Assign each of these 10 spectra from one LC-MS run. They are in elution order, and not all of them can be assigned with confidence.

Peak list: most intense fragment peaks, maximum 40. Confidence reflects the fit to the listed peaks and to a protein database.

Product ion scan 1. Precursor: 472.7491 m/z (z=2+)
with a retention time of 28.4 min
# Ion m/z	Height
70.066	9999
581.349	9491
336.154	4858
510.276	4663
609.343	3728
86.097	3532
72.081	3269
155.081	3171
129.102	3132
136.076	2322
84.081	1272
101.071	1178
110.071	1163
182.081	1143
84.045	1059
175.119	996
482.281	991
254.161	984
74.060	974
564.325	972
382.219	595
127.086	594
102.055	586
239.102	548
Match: RPQQVPGY
Conf.: 0.99
Other contenders: nothing close
Error: -4.1 ppm; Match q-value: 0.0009; Protein: Complement factor B (CFB, P81187); Neutral mass: 943.484 Da
Marked peaks:
imm(P) 70.066
imm(V) 72.081
imm(Q-17) 84.045
imm(Q) 101.071
PG-28 internal 127.086
imm(Y) 136.076
PG internal 155.081
y1 182.081
y2 239.102
b2 254.161
y3 336.154
b3 382.219
a4 482.281
b4 510.276
a5 581.349
b5 609.343

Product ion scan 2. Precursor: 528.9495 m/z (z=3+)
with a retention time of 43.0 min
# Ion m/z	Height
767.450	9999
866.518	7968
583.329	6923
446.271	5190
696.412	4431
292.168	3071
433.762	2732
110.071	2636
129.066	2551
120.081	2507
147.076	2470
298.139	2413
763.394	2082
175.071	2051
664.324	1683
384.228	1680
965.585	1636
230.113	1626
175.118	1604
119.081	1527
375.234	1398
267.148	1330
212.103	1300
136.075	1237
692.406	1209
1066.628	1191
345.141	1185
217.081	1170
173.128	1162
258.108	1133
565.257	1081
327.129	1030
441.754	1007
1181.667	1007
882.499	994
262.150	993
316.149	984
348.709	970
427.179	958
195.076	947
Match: SSTQDTVVALHALSR
Conf.: 0.99
Other contenders: nothing close
Error: -0.0 ppm; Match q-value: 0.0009; Protein: Alpha-2-macroglobulin (A2M, Q7SIH1); Neutral mass: 1583.827 Da
Marked peaks:
imm(H) 110.071
a2 147.076
b2 175.071
y1 175.118
TQ-18 internal 212.103
DT internal 217.081
TQ internal 230.113
b3-18 258.108
y2 262.150
y5(2+) 292.168
DTV-18 internal 298.139
DTV internal 316.149
TQD-18 internal 327.129
TQD internal 345.141
y6(2+) 348.709
y3 375.234
y7(2+) 384.228
y8(2+) 433.762
y4 446.271
y5 583.329
y6 696.412
y7 767.450
y8 866.518
y9 965.585
y10 1066.628
y11 1181.667

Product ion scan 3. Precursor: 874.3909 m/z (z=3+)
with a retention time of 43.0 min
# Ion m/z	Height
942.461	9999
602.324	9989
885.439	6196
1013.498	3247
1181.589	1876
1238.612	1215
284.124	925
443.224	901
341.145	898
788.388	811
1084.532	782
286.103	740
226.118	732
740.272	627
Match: SSETN(deam)GYLDSAQEGPAAGPGEPGTTAR
Conf.: 0.90
Other contenders: nothing close
Error: -0.6 ppm; Protein: Neutral amino acid transporter A (SLC1A4, A2VDL4); Neutral mass: 2620.151 Da
Marked peaks:
GPA internal 226.118
EGP internal 284.124
b3-18 286.103
GPGE internal 341.145
y9(2+) 443.224
y6 602.324
b7 740.272
y8 788.388
y9 885.439
y10 942.461
y11 1013.498
y12 1084.532
y13 1181.589
y14 1238.612

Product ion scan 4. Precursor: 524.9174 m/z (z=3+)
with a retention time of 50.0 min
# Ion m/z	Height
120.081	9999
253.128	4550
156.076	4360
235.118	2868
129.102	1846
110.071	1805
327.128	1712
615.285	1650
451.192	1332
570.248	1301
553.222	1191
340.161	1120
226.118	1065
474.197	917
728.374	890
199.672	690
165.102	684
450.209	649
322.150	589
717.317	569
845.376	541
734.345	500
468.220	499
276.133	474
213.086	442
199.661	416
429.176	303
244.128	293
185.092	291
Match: DKPDNFQLFQSPH
Conf.: 0.98
Other contenders: nothing close
Error: -4.1 ppm; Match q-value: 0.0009; Protein: Serotransferrin (TF, Q29443); Neutral mass: 1571.730 Da
Marked peaks:
imm(H) 110.071
imm(F) 120.081
y1 156.076
SP internal 185.092
PD internal 213.086
b2-18 226.118
y2-18 235.118
b2 244.128
y2 253.128
FQ internal 276.133
y3-18 322.150
PDN internal 327.128
y3 340.161
y4-18 450.209
y4-17 451.192
y4 468.220
PDNF internal 474.197
b5-17 553.222
b5 570.248
y5 615.285
b6 717.317
y6 728.374
b7 845.376

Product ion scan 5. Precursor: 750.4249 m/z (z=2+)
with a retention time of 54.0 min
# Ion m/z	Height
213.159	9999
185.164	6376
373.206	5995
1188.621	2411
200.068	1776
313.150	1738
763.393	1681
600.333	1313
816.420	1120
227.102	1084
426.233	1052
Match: VLVPSQLYAGVPEK
Conf.: 0.90
Other contenders: nothing close
Error: -2.9 ppm; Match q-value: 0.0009; Protein: Pregnancy zone protein (LOC506828, F1MJK3); Neutral mass: 1498.835 Da
Marked peaks:
a2 185.164
b2 213.159
PE internal 227.102
PSQ internal 313.150
y3 373.206
PSQL internal 426.233
y6 600.333
y7 763.393
y11 1188.621

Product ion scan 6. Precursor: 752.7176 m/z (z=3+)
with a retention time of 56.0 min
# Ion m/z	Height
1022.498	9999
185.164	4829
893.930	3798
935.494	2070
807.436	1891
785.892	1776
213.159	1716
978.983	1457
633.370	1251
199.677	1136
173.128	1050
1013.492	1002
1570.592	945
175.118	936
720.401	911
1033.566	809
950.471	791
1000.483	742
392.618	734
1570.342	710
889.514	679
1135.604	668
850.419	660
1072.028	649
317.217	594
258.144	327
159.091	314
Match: IVSGISEGQVETVQSSPITFR with a sodium ion in place of a proton (+21.982 Da) (unlocalised)
Conf.: 0.90
Other contenders: nothing close
Neutral mass: 2255.131 Da
Marked peaks:
y1 175.118
a2 185.164
b2 213.159
SGI internal 258.144
y5 633.370
y6 720.401
y14(2+) 785.892
y7 807.436
y15(2+) 850.419
y16(2+) 893.930
y8 935.494
y17(2+) 950.471
y18(2+) 978.983
y19-18(2+) 1013.492
y19(2+) 1022.498
y20(2+) 1072.028
y10 1135.604

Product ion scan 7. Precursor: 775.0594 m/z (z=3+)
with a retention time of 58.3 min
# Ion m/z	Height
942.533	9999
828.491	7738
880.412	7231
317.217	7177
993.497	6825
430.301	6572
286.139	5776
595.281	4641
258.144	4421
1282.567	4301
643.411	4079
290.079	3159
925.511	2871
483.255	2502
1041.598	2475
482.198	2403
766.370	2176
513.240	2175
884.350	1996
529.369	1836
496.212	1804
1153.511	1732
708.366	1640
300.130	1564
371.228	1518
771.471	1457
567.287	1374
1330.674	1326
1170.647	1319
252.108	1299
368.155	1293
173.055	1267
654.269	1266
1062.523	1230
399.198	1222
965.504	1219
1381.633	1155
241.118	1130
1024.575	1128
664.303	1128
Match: N(deam)GLLTEHNIC(cam)EVNGQNVIGLK
Conf.: 0.98
Other contenders: nothing close
Error: -3.2 ppm; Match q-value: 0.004; Protein: Syndecan binding protein (SDCBP, A0AAA9SP21); Neutral mass: 2322.156 Da
Marked peaks:
b2 173.055
HN internal 252.108
a3 258.144
b3 286.139
C(cam)E internal 290.079
NGQ internal 300.130
y3 317.217
TEH internal 368.155
VNGQ internal 399.198
y4 430.301
TEHN internal 482.198
y5 529.369
y6 643.411
b7 766.370
y7 771.471
y8 828.491
b8 880.412
y9-17 925.511
y9 942.533
a9 965.504
b9 993.497
y10-17 1024.575
y10 1041.598
y11 1170.647
b11 1282.567
y12 1330.674
b12 1381.633

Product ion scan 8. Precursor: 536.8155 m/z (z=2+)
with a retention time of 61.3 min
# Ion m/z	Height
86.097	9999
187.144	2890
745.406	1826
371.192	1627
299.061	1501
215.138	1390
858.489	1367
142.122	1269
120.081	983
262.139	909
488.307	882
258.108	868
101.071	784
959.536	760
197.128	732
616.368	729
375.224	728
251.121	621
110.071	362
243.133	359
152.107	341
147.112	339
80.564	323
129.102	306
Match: LTIEQLLDK
Conf.: 0.99
Other contenders: nothing close
Error: -1.1 ppm; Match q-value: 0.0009; Protein: Inter-alpha-trypsin inhibitor heavy chain H3 (ITIH3, P56652); Neutral mass: 1071.616 Da
Marked peaks:
imm(L/I) 86.097
imm(Q) 101.071
y1-18 129.102
y1 147.112
a2 187.144
b2-18 197.128
b2 215.138
IE internal 243.133
EQ internal 258.108
y2 262.139
IEQ internal 371.192
y3 375.224
y4 488.307
y5 616.368
y6 745.406
y7 858.489
y8 959.536

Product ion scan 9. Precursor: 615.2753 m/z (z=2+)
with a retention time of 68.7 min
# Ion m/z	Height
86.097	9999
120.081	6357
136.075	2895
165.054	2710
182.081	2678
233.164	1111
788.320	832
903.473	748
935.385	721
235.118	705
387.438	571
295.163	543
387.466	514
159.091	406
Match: WGTDEAQFIY
Conf.: 0.75
Other contenders: nothing close
Neutral mass: 1228.536 Da
Marked peaks:
imm(L/I) 86.097
imm(F) 120.081
imm(Y) 136.075
imm(W) 159.091
y1 182.081
y2 295.163
b7 788.320
b8 935.385

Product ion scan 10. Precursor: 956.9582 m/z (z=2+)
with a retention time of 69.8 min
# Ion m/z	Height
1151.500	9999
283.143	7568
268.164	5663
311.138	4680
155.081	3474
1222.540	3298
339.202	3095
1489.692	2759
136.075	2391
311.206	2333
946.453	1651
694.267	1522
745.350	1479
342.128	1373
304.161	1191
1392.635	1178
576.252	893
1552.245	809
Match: FYLPGLAPVNFC(cam)EEEK
Conf.: 0.90
Other contenders: nothing close
Error: -3.1 ppm; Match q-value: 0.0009; Protein: Transmembrane 9 superfamily member (TM9SF2, A0AAA9SD81); Neutral mass: 1911.902 Da
Marked peaks:
imm(Y) 136.075
PG internal 155.081
LPG internal 268.164
a2 283.143
b2 311.138
PGLA internal 339.202
y9(2+) 576.252
y5 694.267
y13(2+) 745.350
y9 1151.500
y10 1222.540
y12 1392.635
y13 1489.692

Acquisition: The sample was obtained from Bos taurus. Recorded for this sample: strain: TBL20 (BL20 infected with Theileria annulata Hissar); material: extracellular vesicles from culture supernatant; treatment: Theileria annulata infection; time: 12 hours conditioning; medium: RPMI with 20% EV-depleted fetal calf serum; extract: ultracentrifugation EV pellet, tryptic digest. The digesting enzyme was trypsin. Acquisition was done on Q Exactive.